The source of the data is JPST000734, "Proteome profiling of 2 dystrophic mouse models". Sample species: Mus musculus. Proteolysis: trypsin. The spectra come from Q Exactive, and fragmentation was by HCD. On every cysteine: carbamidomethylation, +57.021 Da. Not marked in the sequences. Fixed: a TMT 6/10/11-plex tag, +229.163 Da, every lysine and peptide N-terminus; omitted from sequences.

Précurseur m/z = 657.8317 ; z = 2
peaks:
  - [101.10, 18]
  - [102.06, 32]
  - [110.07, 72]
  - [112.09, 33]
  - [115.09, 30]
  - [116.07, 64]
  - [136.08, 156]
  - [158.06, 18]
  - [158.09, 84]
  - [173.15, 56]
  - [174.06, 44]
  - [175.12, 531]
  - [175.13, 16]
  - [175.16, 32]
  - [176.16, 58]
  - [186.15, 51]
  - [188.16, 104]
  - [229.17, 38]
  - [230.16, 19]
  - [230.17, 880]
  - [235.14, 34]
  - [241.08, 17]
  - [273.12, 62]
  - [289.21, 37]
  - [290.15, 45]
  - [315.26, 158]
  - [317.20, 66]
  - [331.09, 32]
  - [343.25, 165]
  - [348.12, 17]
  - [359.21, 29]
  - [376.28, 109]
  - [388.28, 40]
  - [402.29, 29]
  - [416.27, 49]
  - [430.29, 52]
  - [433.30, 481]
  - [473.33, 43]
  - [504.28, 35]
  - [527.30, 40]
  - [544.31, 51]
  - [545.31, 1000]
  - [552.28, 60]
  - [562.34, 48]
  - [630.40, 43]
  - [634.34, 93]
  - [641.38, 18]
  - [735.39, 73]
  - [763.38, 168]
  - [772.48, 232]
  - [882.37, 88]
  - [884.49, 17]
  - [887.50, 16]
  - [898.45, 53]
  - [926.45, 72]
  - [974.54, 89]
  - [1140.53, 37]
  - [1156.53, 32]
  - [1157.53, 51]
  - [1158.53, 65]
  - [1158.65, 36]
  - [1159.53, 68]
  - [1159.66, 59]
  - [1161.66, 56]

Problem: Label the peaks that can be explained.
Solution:
m/z 230.17: tag ion
m/z 175.12: y1
m/z 763.38: b4
m/z 136.08: imm Y
m/z 634.34: b3
m/z 882.37: y6-NH3
m/z 158.09: y1-NH3
m/z 735.39: a4
m/z 926.45: b5
m/z 317.20: b1
m/z 273.12: y2-NH3
m/z 552.28: y4
m/z 898.45: a5
m/z 416.27: b2
m/z 290.15: y2
m/z 388.28: a2
m/z 289.21: a1
m/z 112.09: imm R-NH3
m/z 102.06: imm E

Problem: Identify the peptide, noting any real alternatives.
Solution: SVW[+31.9898]EYVDR [0.90]